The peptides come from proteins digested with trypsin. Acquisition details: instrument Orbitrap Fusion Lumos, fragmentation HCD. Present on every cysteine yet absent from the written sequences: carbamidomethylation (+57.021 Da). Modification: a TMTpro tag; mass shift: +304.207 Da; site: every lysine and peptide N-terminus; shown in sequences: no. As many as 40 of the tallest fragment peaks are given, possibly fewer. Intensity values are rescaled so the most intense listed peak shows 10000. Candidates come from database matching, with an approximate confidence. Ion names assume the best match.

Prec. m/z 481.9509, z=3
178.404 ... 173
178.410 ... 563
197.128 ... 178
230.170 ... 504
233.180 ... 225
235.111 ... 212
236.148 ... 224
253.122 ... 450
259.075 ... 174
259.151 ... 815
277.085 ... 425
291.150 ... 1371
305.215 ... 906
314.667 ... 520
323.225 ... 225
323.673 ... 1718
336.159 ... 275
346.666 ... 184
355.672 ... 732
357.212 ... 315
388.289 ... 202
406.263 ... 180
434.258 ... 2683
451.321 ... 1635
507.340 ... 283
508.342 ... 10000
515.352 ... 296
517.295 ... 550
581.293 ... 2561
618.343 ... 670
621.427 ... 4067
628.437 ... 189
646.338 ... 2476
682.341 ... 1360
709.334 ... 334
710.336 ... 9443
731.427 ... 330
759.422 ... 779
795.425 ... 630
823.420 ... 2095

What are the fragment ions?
[(451.321, "y1"), (508.342, "y2"), (621.427, "y3"), (434.258, "b1"), (581.293, "b2"), (710.336, "b3"), (823.420, "b4"), (517.295, "b2-CH4SO"), (646.338, "b3-CH4SO"), (759.422, "b4-CH4SO"), (406.263, "a1"), (682.341, "a3"), (795.425, "a4"), (259.075, "internal M[Oxidation]E-H2O"), (277.085, "internal M[Oxidation]E"), (305.215, "intact tag")]

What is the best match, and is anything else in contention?
EM[Oxidation]ELLGK - 99%

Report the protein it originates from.
Autophagy-related protein 16-1 (ATG16L1, Q676U5), residues 484 to 490.

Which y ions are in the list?
y1, y2 and y3.